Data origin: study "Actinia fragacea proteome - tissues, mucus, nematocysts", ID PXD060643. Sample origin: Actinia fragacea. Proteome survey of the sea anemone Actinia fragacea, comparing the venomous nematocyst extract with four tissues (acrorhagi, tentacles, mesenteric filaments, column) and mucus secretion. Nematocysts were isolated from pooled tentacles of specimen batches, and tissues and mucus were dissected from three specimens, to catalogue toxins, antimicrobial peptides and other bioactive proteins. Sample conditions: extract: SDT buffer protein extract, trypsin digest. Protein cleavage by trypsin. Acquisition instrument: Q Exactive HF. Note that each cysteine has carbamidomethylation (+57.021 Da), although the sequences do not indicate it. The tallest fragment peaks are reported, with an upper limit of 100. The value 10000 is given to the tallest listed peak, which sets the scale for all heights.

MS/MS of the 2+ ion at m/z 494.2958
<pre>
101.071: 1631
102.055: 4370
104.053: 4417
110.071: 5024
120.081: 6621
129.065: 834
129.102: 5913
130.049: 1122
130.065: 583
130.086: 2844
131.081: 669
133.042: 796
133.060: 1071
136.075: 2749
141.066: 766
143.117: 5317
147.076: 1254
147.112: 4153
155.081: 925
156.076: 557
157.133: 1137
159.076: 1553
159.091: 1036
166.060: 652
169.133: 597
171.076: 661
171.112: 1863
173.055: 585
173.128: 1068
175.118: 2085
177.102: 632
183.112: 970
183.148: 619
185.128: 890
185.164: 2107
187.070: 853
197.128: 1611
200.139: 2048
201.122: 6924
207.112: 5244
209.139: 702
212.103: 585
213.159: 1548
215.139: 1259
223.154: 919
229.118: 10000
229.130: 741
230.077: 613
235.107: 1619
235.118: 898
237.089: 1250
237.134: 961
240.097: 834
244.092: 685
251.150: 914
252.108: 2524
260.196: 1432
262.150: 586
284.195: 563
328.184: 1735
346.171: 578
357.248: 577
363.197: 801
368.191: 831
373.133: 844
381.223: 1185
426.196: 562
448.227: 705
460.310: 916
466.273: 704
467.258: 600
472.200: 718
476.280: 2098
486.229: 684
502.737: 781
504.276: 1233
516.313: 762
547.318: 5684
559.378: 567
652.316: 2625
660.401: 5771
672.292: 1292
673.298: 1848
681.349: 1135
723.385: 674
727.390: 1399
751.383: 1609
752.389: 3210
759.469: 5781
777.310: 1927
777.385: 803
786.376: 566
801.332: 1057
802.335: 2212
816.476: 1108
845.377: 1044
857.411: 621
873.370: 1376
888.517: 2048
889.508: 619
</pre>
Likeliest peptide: VEVLALTSR, 99%
PTMs: none | Molecular formula: C43H78N12O14 | Monoisotopic mass: 986.5760 Da | Bond coverage: 8 of 8 | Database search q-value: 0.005 | Precursor neutral mass: 986.577 Da
Fragment assignments: 102.055: imm E | 175.118: y1 | 201.122: a2 | 229.118: b2 | 262.150: y2 | 284.195: int(VLA) | 328.184: b3 | 346.171: y3-NH3 | 363.197: y3 | 476.280: y4 | 547.318: y5 | 660.401: y6 | 759.469: y7 | 888.517: y8